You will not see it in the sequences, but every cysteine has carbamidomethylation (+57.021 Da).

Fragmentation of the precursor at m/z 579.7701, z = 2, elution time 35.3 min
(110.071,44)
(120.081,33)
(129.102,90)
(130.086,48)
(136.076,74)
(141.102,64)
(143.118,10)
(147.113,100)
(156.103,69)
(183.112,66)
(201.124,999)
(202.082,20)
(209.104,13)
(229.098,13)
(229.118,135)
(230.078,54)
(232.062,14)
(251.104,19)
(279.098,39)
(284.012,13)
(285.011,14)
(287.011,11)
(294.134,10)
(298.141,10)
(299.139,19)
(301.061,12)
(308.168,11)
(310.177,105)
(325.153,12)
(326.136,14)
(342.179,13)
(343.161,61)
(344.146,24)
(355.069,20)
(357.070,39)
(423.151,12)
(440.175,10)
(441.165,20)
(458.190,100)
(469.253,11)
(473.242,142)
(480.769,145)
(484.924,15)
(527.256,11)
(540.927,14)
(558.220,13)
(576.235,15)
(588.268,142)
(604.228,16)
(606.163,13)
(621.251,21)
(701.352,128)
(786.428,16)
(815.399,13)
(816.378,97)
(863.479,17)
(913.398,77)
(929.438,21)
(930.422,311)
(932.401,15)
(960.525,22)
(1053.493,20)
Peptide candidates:
  DINN(deam)IDYYK (98%)
Molecular formula: C52H75N11O19
Calculated mass: 1157.5241 Da
Protein: Fibroblast growth factor receptor 2 (FGFR2, P21802)
Observed mass: 1157.526 Da
Order not fixed by the main ion series: D1-I2
Fragment ions: y1-H2O = 129.10; y1-NH3 = 130.09; imm. Y = 136.08; y1 = 147.11; a2 = 201.12; int. NN(deam)-CO = 202.08; b2 = 229.12; int. NN(deam) = 230.08; int. DY-CO = 251.10; int. DY = 279.10; y2 = 310.18; b3-H2O = 325.15; b3-NH3 = 326.14; b3 = 343.16; int. N(deam)ID = 344.15; b4-H2O = 440.18; b4-NH3 = 441.17; b4 = 458.19; y3 = 473.24; y4 = 588.27; y5 = 701.35; y6 = 816.38; y7-NH3 = 913.40; y7 = 930.42

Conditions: The biological source of the sample is Homo sapiens. Proteins were digested with trypsin. Fragmentation mode: HCD.